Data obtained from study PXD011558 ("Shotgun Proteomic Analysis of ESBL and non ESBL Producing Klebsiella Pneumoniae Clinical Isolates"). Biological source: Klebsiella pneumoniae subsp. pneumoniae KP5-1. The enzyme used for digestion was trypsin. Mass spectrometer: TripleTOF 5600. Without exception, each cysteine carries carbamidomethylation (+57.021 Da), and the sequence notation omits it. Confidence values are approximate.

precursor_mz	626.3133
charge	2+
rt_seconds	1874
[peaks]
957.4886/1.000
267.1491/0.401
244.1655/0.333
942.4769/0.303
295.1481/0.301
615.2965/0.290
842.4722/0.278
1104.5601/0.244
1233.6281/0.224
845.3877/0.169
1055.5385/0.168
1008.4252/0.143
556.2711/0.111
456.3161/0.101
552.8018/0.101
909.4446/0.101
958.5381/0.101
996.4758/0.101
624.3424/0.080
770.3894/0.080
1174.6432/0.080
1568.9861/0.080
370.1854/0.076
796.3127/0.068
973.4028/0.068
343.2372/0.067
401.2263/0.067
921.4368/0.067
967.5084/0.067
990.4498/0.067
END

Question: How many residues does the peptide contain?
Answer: The peptide has 11 residues.

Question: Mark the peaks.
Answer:
* 244.1655 = y(2) +PK
* 343.2372 = y(3) +V
* 456.3161 = y(4) +L
* 842.4722 = y(8)
* 957.4886 = y(9) +D
* 1104.5601 = y(10) +F
* 552.8018 = y(10)++
* 295.1481 = b(2) +FF
* 796.3127 = b(7)
* 990.4498 = b(9)-H2O
* 267.1491 = a(2)

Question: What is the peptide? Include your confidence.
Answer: FFDGDVDLVPK, confident

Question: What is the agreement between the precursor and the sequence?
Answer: Theoretical m/z 626.3164; mass error -5.0 ppm.